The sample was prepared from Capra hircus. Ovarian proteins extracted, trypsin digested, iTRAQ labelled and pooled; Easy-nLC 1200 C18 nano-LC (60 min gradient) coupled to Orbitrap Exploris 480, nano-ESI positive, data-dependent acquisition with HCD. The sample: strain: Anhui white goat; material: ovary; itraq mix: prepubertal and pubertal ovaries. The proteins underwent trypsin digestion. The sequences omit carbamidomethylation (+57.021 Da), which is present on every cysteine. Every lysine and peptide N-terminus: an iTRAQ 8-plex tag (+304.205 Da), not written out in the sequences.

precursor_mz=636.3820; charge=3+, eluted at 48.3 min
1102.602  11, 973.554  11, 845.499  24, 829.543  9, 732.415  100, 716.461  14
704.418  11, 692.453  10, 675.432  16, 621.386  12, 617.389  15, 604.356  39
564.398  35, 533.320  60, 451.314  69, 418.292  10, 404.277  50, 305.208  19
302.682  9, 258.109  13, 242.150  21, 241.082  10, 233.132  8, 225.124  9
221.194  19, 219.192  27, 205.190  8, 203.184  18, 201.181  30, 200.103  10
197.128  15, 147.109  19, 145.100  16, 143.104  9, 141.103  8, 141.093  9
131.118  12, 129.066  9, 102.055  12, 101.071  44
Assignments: 451.31 [y1 +K], 564.40 [y2 +L], 692.45 [y3 +Q], 404.28 [b1 +V], 533.32 [b2 +E], 604.36 [b3 +A], 732.42 [b4 +Q], 845.50 [b5 +L], 973.55 [b6 +Q], 1102.60 [b7 +E], 675.43 [y3-17], 704.42 [a4], 200.10 [internal AQ], 242.15 [internal QL], 258.11 [internal QE], 101.07 [imm. Q], 102.06 [imm. E], 305.21 [whole tag]
Interpretation: VEAQLQELQLK, secure, 99%
Calculated monoisotopic mass: 1906.1349 Da | Error: -5.6 ppm | Cleavages seen: 10 of 10 | Neutral mass: 1906.124 Da